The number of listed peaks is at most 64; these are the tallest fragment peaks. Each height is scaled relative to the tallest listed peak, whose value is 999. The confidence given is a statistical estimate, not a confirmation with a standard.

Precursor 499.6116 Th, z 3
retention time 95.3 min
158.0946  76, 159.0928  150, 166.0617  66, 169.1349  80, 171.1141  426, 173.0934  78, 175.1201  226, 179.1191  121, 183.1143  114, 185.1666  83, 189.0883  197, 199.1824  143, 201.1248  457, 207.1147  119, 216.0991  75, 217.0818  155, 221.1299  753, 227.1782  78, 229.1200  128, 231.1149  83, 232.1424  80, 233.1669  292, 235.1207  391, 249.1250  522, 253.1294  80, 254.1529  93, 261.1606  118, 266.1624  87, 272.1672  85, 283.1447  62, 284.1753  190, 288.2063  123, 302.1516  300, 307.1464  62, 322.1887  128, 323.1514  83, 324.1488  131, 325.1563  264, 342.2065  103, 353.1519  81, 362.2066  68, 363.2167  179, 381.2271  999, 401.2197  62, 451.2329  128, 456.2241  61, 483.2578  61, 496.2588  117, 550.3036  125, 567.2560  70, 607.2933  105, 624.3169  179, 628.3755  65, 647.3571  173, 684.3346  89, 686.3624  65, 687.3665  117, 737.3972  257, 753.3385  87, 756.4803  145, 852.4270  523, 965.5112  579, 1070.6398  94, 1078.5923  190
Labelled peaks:
171.1141	b2
254.1529	b3-H2O
266.1624	y2-H2O
272.1672	b3
284.1753	y2
342.2065	internal-ILD
363.2167	y3-H2O
381.2271	y3
401.2197	b4-H2O
483.2578	y8 2+
496.2588	y4
607.2933	y5-NH3
624.3169	y5
737.3972	y6
852.4270	y7
965.5112	y8
1078.5923	y9
Possible peptides:
* VATFILDLQDPHK - confident
Formula: C69H109N17O20
Matched intensity: 37%
Backbone bonds with an ion: 10 of 12
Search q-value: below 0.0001
Order taken from the database: V1-A2, H12-K13

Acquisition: Origin (species): Bombyx mori. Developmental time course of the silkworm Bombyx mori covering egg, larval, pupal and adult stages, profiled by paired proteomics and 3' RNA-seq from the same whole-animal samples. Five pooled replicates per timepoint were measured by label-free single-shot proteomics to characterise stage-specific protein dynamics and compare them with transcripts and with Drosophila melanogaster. The sample: material: whole animal; time: egg, freshly laid (white); stage: egg. Enzymatic digestion was performed using trypsin. Mass spectrometer: Orbitrap Exploris 480. Fragmentation method: HCD.